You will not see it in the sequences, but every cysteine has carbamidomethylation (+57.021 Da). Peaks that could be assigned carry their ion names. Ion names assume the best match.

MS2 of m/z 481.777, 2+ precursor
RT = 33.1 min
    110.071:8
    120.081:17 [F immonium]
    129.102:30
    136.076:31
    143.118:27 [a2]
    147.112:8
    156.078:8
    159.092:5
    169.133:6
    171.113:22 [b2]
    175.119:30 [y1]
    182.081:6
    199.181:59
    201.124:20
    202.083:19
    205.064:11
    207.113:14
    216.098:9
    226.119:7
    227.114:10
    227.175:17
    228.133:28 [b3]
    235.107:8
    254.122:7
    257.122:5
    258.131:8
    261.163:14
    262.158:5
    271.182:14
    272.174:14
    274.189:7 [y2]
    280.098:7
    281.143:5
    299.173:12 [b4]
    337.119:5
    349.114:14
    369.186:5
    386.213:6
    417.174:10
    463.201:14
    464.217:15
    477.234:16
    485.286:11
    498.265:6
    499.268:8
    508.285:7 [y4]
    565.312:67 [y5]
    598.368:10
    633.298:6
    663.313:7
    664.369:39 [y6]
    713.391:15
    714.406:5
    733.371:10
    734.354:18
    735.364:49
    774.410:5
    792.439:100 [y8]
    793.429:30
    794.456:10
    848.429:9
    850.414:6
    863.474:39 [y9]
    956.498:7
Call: VAGAVGFSVR 99%
Formula: C43H71N13O12 | Explained intensity: 38%

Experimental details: Sample details: organism: Paraescarpia echinospica with endosymbiont; material: trophosome; setting: deep-sea cold seep. The proteins were cleaved with trypsin. Measurements were performed with LTQ Orbitrap as the instrument.